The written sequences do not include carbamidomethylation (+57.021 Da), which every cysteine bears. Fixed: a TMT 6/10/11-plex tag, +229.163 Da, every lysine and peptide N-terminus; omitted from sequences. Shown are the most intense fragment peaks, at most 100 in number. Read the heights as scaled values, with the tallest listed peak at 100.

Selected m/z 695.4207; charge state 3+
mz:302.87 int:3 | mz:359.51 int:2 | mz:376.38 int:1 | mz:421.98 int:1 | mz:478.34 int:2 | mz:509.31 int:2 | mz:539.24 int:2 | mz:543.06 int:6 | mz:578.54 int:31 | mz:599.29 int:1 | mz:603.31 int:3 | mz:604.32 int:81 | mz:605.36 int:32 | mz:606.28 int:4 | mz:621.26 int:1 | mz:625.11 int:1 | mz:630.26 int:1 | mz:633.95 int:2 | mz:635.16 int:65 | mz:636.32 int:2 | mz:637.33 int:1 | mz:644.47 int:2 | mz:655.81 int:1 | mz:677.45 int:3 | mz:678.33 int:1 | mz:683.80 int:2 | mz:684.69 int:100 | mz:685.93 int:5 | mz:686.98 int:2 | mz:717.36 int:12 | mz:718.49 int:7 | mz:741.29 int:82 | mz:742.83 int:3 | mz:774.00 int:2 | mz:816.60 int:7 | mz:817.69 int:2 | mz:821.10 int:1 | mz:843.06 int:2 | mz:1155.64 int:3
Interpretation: QIEELIEAIVLPMK 0.99
Modified residues: only the fixed ones
Formula: C90[13C]8H168N18[15N]2O26S
Mass error: +1.6 ppm
Explained intensity: 89%
Bonds covered: 6 of 13
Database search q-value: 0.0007
Protein's organism: Paratrimastix pyriformis
Observed mass: 2083.240 Da
Order not fixed by the main ion series: Q1-E3, E4-E7, P12-K14
Annotated peaks:
604.32  y3
302.87  y3^2
717.36  y4
816.60  y5
742.83  y11^2
543.06  b7^2
1155.64  b8
578.54  b8^2
635.16  b9^2
684.69  b10^2
741.29  b11^2
605.36  y3+i
817.69  y5+i

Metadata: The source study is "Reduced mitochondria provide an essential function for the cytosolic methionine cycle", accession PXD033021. Source organism: Paratrimastix pyriformis. Experimental condition: material: cells; tmt channels: differential centrifugation subcellular fractions (LOPIT). The sample was digested using trypsin. Which instrument and fragmentation? Orbitrap Fusion and CID. Fragment tolerance: 0.5 m/z.